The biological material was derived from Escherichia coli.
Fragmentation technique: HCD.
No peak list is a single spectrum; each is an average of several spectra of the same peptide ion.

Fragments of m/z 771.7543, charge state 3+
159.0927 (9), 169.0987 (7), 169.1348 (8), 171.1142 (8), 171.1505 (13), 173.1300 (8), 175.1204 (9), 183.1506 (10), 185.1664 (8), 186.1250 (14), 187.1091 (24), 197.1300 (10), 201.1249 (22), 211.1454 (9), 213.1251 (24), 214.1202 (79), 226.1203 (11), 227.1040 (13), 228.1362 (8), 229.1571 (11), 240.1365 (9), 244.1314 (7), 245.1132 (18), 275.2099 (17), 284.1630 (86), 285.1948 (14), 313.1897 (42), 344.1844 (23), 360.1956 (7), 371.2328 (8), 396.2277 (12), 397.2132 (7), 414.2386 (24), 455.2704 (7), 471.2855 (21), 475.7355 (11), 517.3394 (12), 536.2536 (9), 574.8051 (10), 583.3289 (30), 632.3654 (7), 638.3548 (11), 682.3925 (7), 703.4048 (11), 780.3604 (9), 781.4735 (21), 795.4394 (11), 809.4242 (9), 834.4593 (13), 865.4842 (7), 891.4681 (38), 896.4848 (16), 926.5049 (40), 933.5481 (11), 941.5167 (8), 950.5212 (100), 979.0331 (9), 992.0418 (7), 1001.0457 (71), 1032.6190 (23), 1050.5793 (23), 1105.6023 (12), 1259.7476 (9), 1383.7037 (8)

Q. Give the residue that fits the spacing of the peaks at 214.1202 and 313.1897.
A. The separation is 99.0695, consistent with valine (V) at residue mass 99.0684.

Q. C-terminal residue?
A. Lysine (K)

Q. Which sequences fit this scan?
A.
1. [Carbamyl]-GLVTPVLRDVDTLGMADIEKK	confident

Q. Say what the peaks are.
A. y17++ 950.52, b2 214.12, y18++ 1001.05, b3 313.19, y8 891.47, b4 414.24, y19++ 1050.58, internal VT 201.12, y2 275.21, a3 285.19, a2 186.13, b4-H2O 396.23, y10 1105.60, y4 517.34, y6 703.40, internal PV 197.13, internal VT-CO 173.13, y17-H2O++ 941.52, internal LG 171.11, internal PV-CO 169.13, internal IEK 371.23, y18-H2O++ 992.04, y5 632.37

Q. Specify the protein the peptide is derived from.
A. Dihydrolipoyllysine-residue succinyltransferase component of 2-oxoglutarate dehydrogenase complex (sucB, P0AFG6), residues 278 to 298.

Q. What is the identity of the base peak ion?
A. The ion y17++ gives the peak at m/z 950.5212; it corresponds to the last 17 residues (PVLRDVDTLGMADIEKK), charge 2+.

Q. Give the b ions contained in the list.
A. b2, b3 and b4.

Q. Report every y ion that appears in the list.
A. y2, y4, y5, y6, y8, y10, y17, y18 and y19.